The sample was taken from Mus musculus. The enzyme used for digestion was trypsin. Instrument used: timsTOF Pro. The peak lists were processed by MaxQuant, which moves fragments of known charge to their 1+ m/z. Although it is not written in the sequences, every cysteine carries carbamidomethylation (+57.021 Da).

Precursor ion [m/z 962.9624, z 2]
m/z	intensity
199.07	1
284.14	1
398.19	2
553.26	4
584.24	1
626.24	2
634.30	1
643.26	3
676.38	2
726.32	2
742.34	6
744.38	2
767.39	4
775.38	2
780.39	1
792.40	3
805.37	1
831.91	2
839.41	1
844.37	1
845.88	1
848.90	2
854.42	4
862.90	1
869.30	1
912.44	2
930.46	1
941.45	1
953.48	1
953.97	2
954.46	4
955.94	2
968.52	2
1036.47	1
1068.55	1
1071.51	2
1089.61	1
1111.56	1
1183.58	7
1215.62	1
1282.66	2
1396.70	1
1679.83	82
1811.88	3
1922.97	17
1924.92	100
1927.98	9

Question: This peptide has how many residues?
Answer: Length: 16 residues.

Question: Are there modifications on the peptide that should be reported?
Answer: Yes; hydroxyisobutyrylation on K11.

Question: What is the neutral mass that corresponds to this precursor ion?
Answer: It comes to 1923.910 Da, via (m/z − 1.00728) × 2.

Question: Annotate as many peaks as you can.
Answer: {"y5": 553.26, "y6": 767.39, "y7": 854.42, "y9": 1068.55, "y10": 1183.58, "y11": 1282.66, "y12": 1396.70, "y14": 1679.83, "b5": 643.26, "b6": 742.34, "y14-NH3^2+": 831.91, "b5-NH3": 626.24, "p-NH3^2+": 954.46, "p": 1924.92, "internal PW": 284.14}

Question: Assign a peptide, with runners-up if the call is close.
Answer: {"NMPWNVDTLSK[hydroxyisobutyryl]DGFSK": "90%"}

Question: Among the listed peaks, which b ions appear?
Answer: b5 and b6.